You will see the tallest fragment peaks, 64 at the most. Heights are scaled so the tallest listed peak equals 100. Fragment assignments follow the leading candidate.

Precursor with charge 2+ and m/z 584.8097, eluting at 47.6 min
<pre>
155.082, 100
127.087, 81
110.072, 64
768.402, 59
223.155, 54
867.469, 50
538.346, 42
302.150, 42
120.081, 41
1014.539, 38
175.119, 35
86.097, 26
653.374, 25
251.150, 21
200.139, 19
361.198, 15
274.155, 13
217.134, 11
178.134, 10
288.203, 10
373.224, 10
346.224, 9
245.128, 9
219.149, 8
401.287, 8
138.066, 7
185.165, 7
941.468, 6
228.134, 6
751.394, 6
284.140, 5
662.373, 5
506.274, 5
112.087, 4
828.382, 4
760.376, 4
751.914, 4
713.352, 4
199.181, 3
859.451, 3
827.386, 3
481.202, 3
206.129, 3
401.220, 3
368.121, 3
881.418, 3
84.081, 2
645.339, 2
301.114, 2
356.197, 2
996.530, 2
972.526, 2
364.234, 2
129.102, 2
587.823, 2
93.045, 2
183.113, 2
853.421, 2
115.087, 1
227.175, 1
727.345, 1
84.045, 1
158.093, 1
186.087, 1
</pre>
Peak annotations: 175.12 = y1; 288.20 = y2; 401.29 = y3; 538.35 = y4; 653.37 = y5; 768.40 = y6; 867.47 = y7; 1014.54 = y8; 155.08 = b2; 302.15 = b3; 401.22 = b4; 881.42 = b8; 158.09 = y1-NH3; 996.53 = y8-H2O; 284.14 = b3-H2O; 127.09 = a2; 274.16 = a3; 373.22 = a4; 853.42 = a8; 199.18 = internal LL-CO; 217.13 = internal PF-CO; 223.16 = internal HL-CO; 227.18 = internal LL; 245.13 = internal PF; 251.15 = internal HL; 364.23 = internal HLL; 368.12 = internal DDH; 481.20 = internal DDHL; 86.10 = imm. L/I; 110.07 = imm. H; 112.09 = imm. R-NH3; 120.08 = imm. F
First choice: GPFVDDHLLR
Confidence: 99%
PTMs: none; Calculated monoisotopic mass: 1167.6037 Da; Intensity explained: 84%; Cleavages seen: 8 of 9; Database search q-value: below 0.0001; Protein: 30S ribosomal protein S19 (rpsS, A0ACD4B4A0); Measured neutral mass: 1167.605 Da; Order not fixed by the main ion series: G1-P2

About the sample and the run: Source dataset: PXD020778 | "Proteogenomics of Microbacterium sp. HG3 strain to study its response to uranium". The biological source of the sample is Microbacterium sp. Experimental condition: strain: HG3. The digest was prepared with trypsin. Spectrometer: Q Exactive HF.